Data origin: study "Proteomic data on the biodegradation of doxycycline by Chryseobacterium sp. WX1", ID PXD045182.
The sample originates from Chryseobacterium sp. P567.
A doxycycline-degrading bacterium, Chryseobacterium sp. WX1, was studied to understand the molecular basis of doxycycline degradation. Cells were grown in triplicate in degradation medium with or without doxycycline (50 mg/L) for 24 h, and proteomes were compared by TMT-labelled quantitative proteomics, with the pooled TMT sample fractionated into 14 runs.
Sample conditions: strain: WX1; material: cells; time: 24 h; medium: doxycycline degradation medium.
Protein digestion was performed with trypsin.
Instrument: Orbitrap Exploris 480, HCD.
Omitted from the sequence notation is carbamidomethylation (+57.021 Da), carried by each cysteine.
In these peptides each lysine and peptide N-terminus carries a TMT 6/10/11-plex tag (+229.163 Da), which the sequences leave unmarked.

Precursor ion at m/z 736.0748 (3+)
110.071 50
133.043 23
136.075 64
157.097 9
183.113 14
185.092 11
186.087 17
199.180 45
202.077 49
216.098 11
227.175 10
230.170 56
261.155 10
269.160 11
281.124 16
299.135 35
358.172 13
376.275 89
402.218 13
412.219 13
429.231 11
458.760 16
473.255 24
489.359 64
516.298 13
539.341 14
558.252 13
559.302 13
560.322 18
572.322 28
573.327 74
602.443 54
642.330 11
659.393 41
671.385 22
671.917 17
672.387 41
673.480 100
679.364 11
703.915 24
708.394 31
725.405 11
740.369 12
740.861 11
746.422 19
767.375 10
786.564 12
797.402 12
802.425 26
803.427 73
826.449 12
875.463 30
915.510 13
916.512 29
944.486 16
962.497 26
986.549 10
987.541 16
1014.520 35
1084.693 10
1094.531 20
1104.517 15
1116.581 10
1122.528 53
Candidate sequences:
- TQTVSESCPSNIALIK: 99%
Formula: C89[13C]8H166N22[15N]2O31S
Calculated monoisotopic mass: 2205.2081 Da
Neutral mass: 2205.203 Da
Stretches of unproven order: T1-T3, P9-N11
Fragment annotation:
110.071 50 ?
133.043 23 immonium C(cam)
136.075 64 ?
157.097 9 ?
183.113 14 ?
185.092 11 ?
186.087 17 ?
199.180 45 ?
202.077 49 ?
216.098 11 ?
227.175 10 ?
230.170 56 whole tag
261.155 10 ?
269.160 11 ?
281.124 16 int PSN-H2O
299.135 35 int PSN
358.172 13 ?
376.275 89 y1
402.218 13 ?
412.219 13 int PSNI
429.231 11 ?
458.760 16 ?
473.255 24 ?
489.359 64 y2
516.298 13 ?
539.341 14 ?
558.252 13 ?
559.302 13 ?
560.322 18 b3
572.322 28 ?
573.327 74 ?
602.443 54 y3
642.330 11 ?
659.393 41 b4
671.385 22 ?
671.917 17 ?
672.387 41 ?
673.480 100 y4
679.364 11 ?
703.915 24 ?
708.394 31 ?
725.405 11 ?
740.369 12 ?
740.861 11 ?
746.422 19 b5
767.375 10 ?
786.564 12 y5
797.402 12 ?
802.425 26 ?
803.427 73 ?
826.449 12 ?
875.463 30 b6
915.510 13 ?
916.512 29 ?
944.486 16 b7-H2O
962.497 26 b7
986.549 10 ?
987.541 16 ?
1014.520 35 ?
1084.693 10 y8
1094.531 20 a8
1104.517 15 b8-H2O
1116.581 10 ?
1122.528 53 b8